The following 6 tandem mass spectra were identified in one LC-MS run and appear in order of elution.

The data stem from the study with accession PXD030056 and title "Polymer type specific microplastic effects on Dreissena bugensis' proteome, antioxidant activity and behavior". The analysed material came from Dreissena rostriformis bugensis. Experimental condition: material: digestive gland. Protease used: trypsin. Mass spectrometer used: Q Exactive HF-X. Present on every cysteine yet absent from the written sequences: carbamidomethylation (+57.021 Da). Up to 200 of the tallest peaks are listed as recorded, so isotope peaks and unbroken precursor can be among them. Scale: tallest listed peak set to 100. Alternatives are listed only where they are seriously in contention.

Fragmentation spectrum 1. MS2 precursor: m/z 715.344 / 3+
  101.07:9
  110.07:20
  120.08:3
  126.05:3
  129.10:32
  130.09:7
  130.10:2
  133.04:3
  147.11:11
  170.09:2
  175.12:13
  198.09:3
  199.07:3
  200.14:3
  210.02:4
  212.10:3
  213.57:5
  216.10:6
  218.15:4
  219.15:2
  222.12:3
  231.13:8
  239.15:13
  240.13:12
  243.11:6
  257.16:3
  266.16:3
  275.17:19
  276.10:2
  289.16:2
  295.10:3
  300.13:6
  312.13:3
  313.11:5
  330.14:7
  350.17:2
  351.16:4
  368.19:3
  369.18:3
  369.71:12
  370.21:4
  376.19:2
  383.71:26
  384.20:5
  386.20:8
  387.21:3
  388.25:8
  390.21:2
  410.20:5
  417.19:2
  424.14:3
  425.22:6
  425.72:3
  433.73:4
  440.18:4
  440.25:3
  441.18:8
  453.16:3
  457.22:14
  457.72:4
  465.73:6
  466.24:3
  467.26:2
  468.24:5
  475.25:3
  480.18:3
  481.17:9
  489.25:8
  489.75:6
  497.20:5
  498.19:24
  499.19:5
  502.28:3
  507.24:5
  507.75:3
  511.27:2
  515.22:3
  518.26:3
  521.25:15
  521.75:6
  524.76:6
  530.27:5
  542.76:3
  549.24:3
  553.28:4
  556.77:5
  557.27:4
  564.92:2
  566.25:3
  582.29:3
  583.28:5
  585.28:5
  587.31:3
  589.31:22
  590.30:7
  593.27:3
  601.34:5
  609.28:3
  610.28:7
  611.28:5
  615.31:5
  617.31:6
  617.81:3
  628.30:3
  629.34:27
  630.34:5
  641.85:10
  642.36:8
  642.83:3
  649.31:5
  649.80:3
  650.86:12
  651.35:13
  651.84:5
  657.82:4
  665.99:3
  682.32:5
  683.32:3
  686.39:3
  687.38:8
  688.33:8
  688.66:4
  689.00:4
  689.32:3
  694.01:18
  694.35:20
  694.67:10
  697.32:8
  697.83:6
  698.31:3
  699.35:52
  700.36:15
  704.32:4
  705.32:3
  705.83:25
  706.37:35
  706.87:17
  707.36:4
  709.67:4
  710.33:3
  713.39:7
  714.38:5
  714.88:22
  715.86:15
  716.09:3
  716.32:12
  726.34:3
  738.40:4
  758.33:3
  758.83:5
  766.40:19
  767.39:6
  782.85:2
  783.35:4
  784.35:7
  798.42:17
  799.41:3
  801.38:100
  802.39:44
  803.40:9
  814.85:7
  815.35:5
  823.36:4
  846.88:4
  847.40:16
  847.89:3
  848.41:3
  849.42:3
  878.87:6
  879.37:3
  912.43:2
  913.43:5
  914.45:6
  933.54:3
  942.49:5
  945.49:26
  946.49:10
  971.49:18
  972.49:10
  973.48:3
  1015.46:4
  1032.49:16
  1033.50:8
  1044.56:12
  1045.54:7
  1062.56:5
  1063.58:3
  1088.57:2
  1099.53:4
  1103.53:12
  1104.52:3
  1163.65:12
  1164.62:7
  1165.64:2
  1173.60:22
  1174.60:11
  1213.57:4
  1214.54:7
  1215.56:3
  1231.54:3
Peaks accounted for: 147.11 is y1+ | 218.15 is y2+ | 275.17 is y3+ | 388.25 is y4+ | 687.38 is y7+ | 847.40 is y8+ | 1032.49 is y10+ | 1103.53 is y11+ | 758.33 is y14++ | 417.19 is b3+ | 530.27 is b4+ | 629.34 is b5+ | 766.40 is b6+ | 383.71 is b6++ | 913.43 is b7+ | 457.22 is b7++ | 521.25 is b8++ | 556.77 is b9++ | 585.28 is b10++ | 649.31 is b11++ | 814.85 is b14++ | 878.87 is b15++ | 129.10 is y1-H2O+ | 130.09 is y1-NH3+ | 200.14 is y2-H2O+ | 257.16 is y3-H2O+ | 1015.46 is y10-NH3+ | 1214.54 is y12-NH3+ | 726.34 is y14-CH4SO++ | 502.28 is a4+ | 694.01 is p-CH4SO+++ | 709.67 is p-NH3+++ | 300.13 is internal GNQ | 370.21 is internal QIGA | 101.07 is imm. Q | 110.07 is imm. H | 133.04 is imm. C(cam) | 130.10 is y1-H2O+ isotope | 384.20 is b6++ isotope | 457.72 is b7++ isotope | 557.27 is b9++ isotope | 630.34 is b5+ isotope | 694.35 is p-CH4SO+++ isotope | 758.83 is y14++ isotope | 815.35 is b14++ isotope | 848.41 is y8+ isotope | 879.37 is b15++ isotope | 1033.50 is y10+ isotope
Assignment: MREIVHM(+15.99)QAGQCGNQIGAK [high, 99%]
Formula: C86H146N30O28S3
Theoretical neutral mass: 2143.0085 Da
Bonds covered: 15 of 18
Looks chimeric with: QSNQGIPDAQTNR (2+), giving 175.12 is y1+ | 216.10 is b2+ | 390.21 is y3+ | 515.22 is b5+ | 589.31 is y5+ | 801.38 is y7+ | 971.49 is y9+

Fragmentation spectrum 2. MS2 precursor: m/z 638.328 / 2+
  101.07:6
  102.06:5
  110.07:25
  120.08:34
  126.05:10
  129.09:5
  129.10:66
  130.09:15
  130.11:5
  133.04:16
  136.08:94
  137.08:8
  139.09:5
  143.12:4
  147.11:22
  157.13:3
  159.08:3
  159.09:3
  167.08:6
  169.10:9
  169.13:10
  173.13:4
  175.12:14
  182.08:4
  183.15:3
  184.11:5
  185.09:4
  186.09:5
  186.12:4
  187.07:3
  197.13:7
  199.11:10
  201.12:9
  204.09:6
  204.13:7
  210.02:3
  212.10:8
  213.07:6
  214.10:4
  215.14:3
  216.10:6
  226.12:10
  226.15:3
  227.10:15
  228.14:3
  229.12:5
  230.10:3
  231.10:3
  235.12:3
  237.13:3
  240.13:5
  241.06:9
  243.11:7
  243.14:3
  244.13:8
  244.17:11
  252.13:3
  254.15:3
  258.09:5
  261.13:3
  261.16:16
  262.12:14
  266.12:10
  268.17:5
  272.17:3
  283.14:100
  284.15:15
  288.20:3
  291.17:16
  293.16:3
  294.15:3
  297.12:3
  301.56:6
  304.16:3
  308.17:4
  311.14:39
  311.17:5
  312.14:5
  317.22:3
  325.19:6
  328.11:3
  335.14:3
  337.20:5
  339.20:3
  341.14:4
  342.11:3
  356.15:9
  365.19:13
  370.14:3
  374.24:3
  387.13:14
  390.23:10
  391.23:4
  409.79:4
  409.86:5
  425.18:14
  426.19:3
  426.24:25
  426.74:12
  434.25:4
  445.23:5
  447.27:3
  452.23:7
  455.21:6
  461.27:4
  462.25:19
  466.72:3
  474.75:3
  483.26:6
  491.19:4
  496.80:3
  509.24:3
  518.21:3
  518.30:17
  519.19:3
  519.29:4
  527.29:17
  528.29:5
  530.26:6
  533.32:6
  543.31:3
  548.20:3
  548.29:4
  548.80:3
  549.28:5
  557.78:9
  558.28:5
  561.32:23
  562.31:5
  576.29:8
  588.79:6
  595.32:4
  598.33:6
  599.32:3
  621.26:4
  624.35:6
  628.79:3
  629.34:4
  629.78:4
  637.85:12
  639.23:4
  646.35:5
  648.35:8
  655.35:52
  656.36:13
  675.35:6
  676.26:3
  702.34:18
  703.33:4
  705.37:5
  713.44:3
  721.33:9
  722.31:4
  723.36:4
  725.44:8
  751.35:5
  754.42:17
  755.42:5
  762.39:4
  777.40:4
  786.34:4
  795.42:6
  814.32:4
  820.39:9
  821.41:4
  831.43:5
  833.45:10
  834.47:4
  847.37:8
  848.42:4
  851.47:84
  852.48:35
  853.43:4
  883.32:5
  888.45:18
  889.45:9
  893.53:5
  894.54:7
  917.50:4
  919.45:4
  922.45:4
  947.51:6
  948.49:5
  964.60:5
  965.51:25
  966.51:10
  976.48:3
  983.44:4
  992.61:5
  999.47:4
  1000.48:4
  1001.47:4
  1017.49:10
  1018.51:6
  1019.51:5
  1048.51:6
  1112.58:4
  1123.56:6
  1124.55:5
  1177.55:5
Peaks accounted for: 147.11 is y1+ | 204.13 is y2+ | 291.17 is y3+ | 390.23 is y4+ | 527.29 is y5+ | 598.33 is y6+ | 655.35 is y7+ | 754.42 is y8+ | 851.47 is y9+ | 426.24 is y9++ | 965.51 is y10+ | 483.26 is y10++ | 1112.58 is y11+ | 311.14 is b2+ | 425.18 is b3+ | 129.10 is y1-H2O+ | 130.09 is y1-NH3+ | 186.12 is y2-H2O+ | 833.45 is y9-H2O+ | 947.51 is y10-H2O+ | 948.49 is y10-NH3+ | 474.75 is y10-NH3++ | 283.14 is a2+ | 169.13 is internal PV-CO | 184.11 is internal NP-CO | 197.13 is internal PV | 212.10 is internal NP | 226.12 is internal VSG-H2O | 228.14 is internal VGA | 237.13 is internal HV | 244.13 is internal VSG | 254.15 is internal PVG | 262.12 is internal FN | 266.12 is internal GAH | 308.17 is internal AHV | 311.17 is internal NPV | 325.19 is internal PVGA | 365.19 is internal VGAH | 462.25 is internal PVGAH | 561.32 is internal PVGAHV | 110.07 is imm. H | 120.08 is imm. F | 136.08 is imm. Y | 130.11 is y1-H2O+ isotope | 137.08 is imm. Y isotope | 284.15 is a2+ isotope | 312.14 is b2+ isotope | 391.23 is y4+ isotope | 426.74 is y9++ isotope | 528.29 is y5+ isotope | 656.36 is y7+ isotope | 834.47 is y9-H2O+ isotope | 852.48 is y9+ isotope | 966.51 is y10+ isotope
Assignment: YFNPVGAHVSGK [high, 99%]
Formula: C59H86N16O16
Theoretical neutral mass: 1274.6408 Da
Bonds covered: 11 of 11

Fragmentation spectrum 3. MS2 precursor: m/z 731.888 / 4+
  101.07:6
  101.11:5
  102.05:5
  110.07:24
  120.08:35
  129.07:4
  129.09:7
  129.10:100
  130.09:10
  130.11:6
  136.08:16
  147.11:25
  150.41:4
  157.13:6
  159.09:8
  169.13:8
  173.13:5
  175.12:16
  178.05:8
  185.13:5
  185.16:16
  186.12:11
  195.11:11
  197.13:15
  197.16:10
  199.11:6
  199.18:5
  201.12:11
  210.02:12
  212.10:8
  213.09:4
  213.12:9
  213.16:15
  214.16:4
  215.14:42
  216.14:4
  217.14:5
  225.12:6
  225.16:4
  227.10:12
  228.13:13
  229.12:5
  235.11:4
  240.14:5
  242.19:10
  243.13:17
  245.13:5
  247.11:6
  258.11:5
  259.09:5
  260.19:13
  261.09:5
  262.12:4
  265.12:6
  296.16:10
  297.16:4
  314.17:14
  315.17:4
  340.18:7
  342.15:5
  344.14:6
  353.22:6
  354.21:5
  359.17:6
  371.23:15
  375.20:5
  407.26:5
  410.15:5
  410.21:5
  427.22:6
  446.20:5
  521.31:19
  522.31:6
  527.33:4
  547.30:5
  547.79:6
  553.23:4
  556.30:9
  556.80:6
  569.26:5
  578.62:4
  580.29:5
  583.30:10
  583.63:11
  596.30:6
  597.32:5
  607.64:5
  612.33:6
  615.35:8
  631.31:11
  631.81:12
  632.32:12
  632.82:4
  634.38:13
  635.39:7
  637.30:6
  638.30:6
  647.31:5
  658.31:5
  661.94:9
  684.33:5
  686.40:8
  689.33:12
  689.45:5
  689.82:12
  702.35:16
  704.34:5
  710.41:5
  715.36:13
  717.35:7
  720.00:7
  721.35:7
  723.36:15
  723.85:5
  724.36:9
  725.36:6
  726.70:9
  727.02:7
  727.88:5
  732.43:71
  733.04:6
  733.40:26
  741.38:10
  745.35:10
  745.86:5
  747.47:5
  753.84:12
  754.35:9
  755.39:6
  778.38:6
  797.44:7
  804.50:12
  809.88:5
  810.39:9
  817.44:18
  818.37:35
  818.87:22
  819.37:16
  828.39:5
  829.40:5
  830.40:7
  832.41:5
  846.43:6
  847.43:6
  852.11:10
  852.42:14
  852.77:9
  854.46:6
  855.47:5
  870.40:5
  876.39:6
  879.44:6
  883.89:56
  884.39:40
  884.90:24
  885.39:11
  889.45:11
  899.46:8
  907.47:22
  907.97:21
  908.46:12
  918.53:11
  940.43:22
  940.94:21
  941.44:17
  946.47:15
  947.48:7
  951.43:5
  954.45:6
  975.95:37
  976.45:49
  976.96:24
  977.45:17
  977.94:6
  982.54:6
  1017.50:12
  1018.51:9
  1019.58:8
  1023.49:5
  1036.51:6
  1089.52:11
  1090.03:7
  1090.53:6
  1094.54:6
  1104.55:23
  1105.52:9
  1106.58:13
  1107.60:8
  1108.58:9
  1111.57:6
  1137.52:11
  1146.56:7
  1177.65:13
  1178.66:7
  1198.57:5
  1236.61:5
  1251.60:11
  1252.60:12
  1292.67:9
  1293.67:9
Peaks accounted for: 147.11 is y1+ | 260.19 is y2+ | 407.26 is y3+ | 521.31 is y4+ | 634.38 is y5+ | 747.47 is y6+ | 804.50 is y7+ | 918.53 is y8+ | 1019.58 is y9+ | 1177.65 is y11+ | 1292.67 is y12+ | 715.36 is y13++ | 907.47 is y17++ | 852.11 is y24+++ | 242.19 is b2+ | 371.23 is b3+ | 597.32 is b5+ | 710.41 is b6+ | 1111.57 is b10+ | 556.30 is b10++ | 583.30 is b16+++ | 1089.52 is b21++ | 726.70 is b21+++ | 129.10 is y1-H2O+ | 130.09 is y1-NH3+ | 225.16 is b2-NH3+ | 353.22 is b3-H2O+ | 354.21 is b3-NH3+ | 580.29 is b5-NH3+ | 547.30 is b10-H2O++ | 547.79 is b10-NH3++ | 596.30 is b11-NH3++ | 101.11 is a1+ | 340.18 is internal IEP | 375.20 is internal INF | 102.05 is imm. E | 110.07 is imm. H | 120.08 is imm. F | 130.11 is y1-H2O+ isotope | 522.31 is y4+ isotope | 556.80 is b10++ isotope | 635.39 is y5+ isotope | 907.97 is y17++ isotope | 1090.03 is b21++ isotope | 1090.53 is b21++ 2nd isotope | 1178.66 is y11+ isotope | 1293.67 is y12+ isotope
Assignment: KIEPELTGKDPVSTHDASTNGLINFIK [high, 99%]
Formula: C129H210N34O43
Theoretical neutral mass: 2923.5291 Da
Bonds covered: 17 of 26

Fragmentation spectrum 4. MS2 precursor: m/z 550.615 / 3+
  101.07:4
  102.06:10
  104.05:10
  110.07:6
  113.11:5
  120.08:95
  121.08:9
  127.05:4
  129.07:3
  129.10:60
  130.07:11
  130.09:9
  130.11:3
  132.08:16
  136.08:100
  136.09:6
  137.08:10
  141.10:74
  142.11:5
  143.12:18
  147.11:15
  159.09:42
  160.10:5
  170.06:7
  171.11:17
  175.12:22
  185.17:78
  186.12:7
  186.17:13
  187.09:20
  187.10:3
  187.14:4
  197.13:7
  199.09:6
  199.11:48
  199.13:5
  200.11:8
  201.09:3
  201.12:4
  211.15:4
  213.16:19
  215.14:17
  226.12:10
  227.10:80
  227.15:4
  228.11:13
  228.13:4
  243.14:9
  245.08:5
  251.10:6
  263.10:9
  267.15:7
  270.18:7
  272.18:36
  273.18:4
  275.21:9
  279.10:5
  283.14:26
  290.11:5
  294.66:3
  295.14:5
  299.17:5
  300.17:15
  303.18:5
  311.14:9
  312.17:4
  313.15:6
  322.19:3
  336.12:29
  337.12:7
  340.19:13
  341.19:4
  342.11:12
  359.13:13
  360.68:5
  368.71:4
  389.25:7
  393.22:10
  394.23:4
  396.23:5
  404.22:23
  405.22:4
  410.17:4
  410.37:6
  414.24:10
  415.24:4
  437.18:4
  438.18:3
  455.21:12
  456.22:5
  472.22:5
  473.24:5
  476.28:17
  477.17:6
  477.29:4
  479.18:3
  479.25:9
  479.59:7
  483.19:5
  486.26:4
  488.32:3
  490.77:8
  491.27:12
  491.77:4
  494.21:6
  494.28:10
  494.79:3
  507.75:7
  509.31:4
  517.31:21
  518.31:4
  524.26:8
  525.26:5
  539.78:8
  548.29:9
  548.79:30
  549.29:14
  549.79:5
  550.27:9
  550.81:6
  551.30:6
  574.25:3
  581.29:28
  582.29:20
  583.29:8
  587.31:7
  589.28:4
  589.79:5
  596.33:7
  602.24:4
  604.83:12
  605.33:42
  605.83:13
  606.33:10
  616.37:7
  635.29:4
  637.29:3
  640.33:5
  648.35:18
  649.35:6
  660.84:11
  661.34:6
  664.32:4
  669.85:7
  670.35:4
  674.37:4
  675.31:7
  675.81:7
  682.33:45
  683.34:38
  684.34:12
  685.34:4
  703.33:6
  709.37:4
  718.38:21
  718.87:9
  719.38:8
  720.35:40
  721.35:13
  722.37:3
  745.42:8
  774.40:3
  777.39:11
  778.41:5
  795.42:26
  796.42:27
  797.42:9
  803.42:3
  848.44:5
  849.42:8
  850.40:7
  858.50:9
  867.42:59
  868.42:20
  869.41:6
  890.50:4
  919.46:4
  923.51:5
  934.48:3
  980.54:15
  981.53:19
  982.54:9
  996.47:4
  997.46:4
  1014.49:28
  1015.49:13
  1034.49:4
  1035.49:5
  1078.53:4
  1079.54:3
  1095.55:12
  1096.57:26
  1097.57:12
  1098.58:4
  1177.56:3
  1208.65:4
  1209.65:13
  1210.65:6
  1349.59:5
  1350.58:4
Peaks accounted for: 175.12 is y1+ | 303.18 is y2+ | 404.22 is y3+ | 517.31 is y4+ | 648.35 is y5+ | 777.39 is y6+ | 848.44 is y7+ | 919.46 is y8+ | 1034.49 is y9+ | 171.11 is b2+ | 270.18 is b3+ | 582.29 is y10-H2O++ | 143.12 is a2+ | 101.07 is imm. Q | 102.06 is imm. E | 104.05 is imm. M | 120.08 is imm. F | 121.08 is imm. F isotope | 405.22 is y3+ isotope | 649.35 is y5+ isotope | 1035.49 is y9+ isotope
Assignment: AVVAQFDAAEMITQR [high, 99%]
Formula: C71H116N20O23S
Theoretical neutral mass: 1648.8243 Da
Bonds covered: 11 of 14

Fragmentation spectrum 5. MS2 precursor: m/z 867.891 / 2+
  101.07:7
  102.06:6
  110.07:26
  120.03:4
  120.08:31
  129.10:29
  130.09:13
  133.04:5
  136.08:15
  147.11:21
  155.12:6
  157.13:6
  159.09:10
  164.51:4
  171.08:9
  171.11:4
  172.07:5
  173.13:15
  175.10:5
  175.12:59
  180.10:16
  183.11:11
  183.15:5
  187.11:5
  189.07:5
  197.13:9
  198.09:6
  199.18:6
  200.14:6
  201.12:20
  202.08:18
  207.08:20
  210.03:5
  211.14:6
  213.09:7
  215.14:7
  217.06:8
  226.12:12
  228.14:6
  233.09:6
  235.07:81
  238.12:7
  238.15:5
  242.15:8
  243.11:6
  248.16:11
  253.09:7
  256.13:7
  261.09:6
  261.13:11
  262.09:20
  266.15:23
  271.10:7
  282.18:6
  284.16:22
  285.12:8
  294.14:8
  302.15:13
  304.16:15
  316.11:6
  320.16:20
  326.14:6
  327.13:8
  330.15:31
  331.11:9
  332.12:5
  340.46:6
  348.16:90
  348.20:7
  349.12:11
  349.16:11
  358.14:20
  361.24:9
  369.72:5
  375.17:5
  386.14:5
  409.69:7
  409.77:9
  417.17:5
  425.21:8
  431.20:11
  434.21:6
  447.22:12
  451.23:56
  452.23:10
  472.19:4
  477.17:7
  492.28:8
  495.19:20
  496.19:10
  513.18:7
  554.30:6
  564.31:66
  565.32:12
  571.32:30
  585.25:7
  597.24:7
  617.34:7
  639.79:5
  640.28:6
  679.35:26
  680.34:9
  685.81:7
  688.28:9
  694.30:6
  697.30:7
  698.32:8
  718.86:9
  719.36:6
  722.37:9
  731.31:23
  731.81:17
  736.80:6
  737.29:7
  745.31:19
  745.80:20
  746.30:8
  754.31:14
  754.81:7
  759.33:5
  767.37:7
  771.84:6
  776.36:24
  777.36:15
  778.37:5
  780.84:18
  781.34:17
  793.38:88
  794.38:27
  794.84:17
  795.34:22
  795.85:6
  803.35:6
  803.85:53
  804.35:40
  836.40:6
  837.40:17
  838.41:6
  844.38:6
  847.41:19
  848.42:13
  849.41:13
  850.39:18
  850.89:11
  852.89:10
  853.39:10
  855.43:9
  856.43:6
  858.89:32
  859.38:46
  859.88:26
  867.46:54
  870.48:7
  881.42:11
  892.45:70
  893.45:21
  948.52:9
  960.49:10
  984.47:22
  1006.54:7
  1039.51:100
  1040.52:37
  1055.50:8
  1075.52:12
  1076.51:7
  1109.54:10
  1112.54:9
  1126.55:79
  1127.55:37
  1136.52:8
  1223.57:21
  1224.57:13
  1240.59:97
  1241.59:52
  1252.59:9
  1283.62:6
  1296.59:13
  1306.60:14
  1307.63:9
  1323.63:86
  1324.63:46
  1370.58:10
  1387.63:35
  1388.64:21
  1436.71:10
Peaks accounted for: 175.12 is y1+ | 304.16 is y2+ | 451.23 is y3+ | 564.31 is y4+ | 793.38 is y6+ | 892.45 is y7+ | 1039.51 is y8+ | 1126.55 is y9+ | 1240.59 is y10+ | 1387.63 is y11+ | 235.07 is b2+ | 348.16 is b3+ | 495.19 is b4+ | 776.36 is y6-NH3+ | 1223.57 is y10-NH3+ | 1323.63 is y11-CH4SO+ | 685.81 is y11-NH3++ | 1436.71 is y12-CH4SO+ | 171.08 is b2-CH4SO+ | 217.06 is b2-H2O+ | 284.16 is b3-CH4SO+ | 330.15 is b3-H2O+ | 431.20 is b4-CH4SO+ | 207.08 is a2+ | 320.16 is a3+ | 858.89 is p-H2O++ | 859.38 is p-NH3++ | 173.13 is internal SI-CO | 183.11 is internal SI-H2O | 201.12 is internal SI | 202.08 is internal NS | 261.13 is internal IM(+15.99) | 262.09 is internal M(+15.99)N | 331.11 is internal M(+15.99)NS-H2O | 349.12 is internal M(+15.99)NS | 375.17 is internal IM(+15.99)N | 496.19 is internal M(+15.99)NSF | 102.06 is imm. E | 120.08 is imm. F | 349.16 is b3+ isotope | 452.23 is y3+ isotope | 565.32 is y4+ isotope | 777.36 is y6-NH3+ isotope | 778.37 is y6-NH3+ 2nd isotope | 794.38 is y6+ isotope | 859.88 is p-NH3++ isotope | 893.45 is y7+ isotope | 1040.52 is y8+ isotope | 1127.55 is y9+ isotope | 1224.57 is y10-NH3+ isotope | 1241.59 is y10+ isotope | 1324.63 is y11-CH4SO+ isotope | 1388.64 is y11+ isotope
Assignment: M(+15.99)SIM(+15.99)NSFVNDIFER [high, 99%]
Formula: C74H115N19O25S2
Theoretical neutral mass: 1733.7753 Da
Bonds covered: 11 of 13

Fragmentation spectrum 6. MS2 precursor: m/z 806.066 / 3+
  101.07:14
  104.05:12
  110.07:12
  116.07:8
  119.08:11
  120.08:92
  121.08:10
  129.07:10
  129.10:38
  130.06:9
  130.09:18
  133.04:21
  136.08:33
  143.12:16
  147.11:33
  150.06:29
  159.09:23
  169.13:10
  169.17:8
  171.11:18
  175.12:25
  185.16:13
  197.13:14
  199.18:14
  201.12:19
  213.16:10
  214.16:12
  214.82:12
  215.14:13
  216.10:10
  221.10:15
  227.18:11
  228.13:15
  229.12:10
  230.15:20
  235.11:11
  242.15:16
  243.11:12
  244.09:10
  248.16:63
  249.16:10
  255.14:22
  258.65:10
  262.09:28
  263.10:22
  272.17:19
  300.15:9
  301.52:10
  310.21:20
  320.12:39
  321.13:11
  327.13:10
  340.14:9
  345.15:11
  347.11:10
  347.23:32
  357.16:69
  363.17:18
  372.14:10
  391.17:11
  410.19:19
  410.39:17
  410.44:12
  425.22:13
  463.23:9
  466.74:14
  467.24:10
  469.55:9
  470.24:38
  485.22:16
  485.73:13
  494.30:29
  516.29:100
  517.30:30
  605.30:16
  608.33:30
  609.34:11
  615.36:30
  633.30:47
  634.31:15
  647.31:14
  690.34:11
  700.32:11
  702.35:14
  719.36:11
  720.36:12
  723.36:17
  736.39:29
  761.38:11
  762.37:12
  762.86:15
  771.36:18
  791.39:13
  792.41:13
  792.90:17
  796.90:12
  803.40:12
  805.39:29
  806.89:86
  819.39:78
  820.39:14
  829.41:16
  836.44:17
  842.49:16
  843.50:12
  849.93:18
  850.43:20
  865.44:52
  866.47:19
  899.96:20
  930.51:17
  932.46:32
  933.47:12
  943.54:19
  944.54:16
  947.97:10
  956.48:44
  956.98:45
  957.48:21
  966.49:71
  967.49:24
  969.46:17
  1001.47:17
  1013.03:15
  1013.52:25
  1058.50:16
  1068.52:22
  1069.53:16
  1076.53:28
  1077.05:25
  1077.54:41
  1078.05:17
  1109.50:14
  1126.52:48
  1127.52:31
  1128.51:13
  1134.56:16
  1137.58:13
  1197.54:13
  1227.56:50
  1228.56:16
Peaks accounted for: 147.11 is y1+ | 248.16 is y2+ | 347.23 is y3+ | 494.30 is y4+ | 608.33 is y5+ | 736.39 is y6+ | 865.44 is y7+ | 966.49 is y8+ | 1126.52 is y9+ | 1227.56 is y10+ | 720.36 is y18+++ | 357.16 is b3+ | 470.24 is b4+ | 633.30 is b5+ | 819.39 is b6+ | 932.46 is b7+ | 1076.53 is b9+ | 129.10 is y1-H2O+ | 130.09 is y1-NH3+ | 230.15 is y2-H2O+ | 116.07 is y2-NH3++ | 1109.50 is y9-NH3+ | 690.34 is y12-H2O++ | 1058.50 is b9-H2O+ | 133.04 is a1+ | 791.39 is a6+ | 143.12 is internal GL-CO | 169.13 is internal PV-CO | 171.11 is internal GL | 185.16 is internal VL-CO | 197.13 is internal PV | 201.12 is internal LS | 213.16 is internal VL | 215.14 is internal LT | 243.11 is internal QN | 262.09 is internal TC | 310.21 is internal PVL | 463.23 is internal LYW | 101.07 is imm. Q | 120.08 is imm. F | 136.08 is imm. Y | 159.09 is imm. W | 121.08 is imm. F isotope | 249.16 is y2+ isotope | 634.31 is b5+ isotope | 820.39 is b6+ isotope | 933.47 is b7+ isotope | 967.49 is y8+ isotope | 1127.52 is y9+ isotope | 1228.56 is y10+ isotope
Assignment: CPVLYWLSGLTCTEQNFVTK [fairly high, 90%]
Formula: C109H166N26O32S2
Theoretical neutral mass: 2415.1603 Da
Bonds covered: 17 of 19